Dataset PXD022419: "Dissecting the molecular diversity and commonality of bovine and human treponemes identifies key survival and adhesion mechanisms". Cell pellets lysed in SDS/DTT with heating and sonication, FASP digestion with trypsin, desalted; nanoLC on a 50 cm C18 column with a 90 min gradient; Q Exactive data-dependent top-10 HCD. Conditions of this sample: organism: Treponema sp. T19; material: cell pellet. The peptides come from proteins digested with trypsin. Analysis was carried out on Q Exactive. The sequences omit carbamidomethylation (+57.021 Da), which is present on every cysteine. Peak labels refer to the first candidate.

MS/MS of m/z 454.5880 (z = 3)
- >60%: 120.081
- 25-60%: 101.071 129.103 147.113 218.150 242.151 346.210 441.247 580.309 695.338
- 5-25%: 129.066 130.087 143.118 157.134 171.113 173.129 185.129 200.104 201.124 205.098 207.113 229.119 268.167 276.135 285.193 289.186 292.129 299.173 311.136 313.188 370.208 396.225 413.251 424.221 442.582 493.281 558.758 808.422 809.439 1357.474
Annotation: [(147.113, "y(1)"), (218.150, "y(2)"), (289.186, "y(3)"), (346.210, "y(4)"), (493.281, "y(5)"), (580.309, "y(6)"), (695.338, "y(7)"), (808.422, "y(8)"), (129.066, "b(2)"), (242.151, "b(3)"), (370.208, "b(4)"), (441.247, "b(5)"), (129.103, "y(1)-H2O"), (130.087, "y(1)-NH3"), (201.124, "y(2)-NH3"), (424.221, "b(5)-NH3"), (101.071, "a(2)"), (413.251, "a(5)"), (143.118, "GL-CO internal"), (157.134, "AI-CO internal"), (171.113, "GL internal"), (185.129, "AI internal"), (200.104, "QA internal"), (205.098, "FG internal"), (229.119, "LD internal"), (276.135, "FGA internal"), (292.129, "SFG internal"), (299.173, "GLQ internal"), (313.188, "LQA internal"), (120.081, "F immonium")]
Candidates, best first:
1) AGLQAILDSFGAAK: 0.99
Chemical formula: C61H100N16O19
Theoretical neutral mass: 1360.7351 Da
Share of listed intensity explained: 87%
Bonds covered: 12 of 13
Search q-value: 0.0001
Precursor neutral mass: 1360.742 Da
Order taken from the database: A1-G2